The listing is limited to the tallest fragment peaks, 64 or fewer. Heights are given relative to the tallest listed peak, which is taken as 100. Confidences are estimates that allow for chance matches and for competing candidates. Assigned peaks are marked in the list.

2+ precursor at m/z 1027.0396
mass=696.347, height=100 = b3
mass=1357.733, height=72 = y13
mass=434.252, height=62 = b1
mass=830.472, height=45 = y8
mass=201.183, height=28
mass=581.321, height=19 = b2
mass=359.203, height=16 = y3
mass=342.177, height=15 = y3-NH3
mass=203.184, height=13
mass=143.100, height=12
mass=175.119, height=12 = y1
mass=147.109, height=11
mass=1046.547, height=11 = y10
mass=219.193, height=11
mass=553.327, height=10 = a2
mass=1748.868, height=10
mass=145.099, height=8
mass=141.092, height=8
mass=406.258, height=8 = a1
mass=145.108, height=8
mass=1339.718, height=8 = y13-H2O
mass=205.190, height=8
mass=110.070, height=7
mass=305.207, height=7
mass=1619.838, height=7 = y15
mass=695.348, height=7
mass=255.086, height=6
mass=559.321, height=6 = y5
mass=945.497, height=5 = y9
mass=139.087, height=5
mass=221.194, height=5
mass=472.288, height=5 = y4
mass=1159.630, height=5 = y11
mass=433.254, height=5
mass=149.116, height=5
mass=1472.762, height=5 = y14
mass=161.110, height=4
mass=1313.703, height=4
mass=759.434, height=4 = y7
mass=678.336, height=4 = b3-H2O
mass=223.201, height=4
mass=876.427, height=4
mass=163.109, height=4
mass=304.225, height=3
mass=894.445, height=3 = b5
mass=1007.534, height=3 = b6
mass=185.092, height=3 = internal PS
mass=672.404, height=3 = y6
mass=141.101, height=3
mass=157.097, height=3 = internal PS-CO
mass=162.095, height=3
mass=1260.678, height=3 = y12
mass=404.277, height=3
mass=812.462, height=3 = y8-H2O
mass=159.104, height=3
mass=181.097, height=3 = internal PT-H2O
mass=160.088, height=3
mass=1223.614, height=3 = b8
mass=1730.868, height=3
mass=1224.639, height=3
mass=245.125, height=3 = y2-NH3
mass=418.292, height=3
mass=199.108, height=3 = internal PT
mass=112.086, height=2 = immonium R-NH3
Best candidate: (itraq8)-EFDPTITDASLSLPSR, almost certain, 99%
Modified residues: an iTRAQ 8-plex tag on the N-terminus | Error: -1.7 ppm | Bonds covered: 14 of 15 | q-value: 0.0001 | Protein: Caldesmon (CALD1, Q05682) | Residues: 120-135 | Organism: Homo sapiens

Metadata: The specimen is from Homo sapiens. Recorded for this sample: material: uterosacral ligament connective tissue. Digested with trypsin. The peptides were measured on Q Exactive.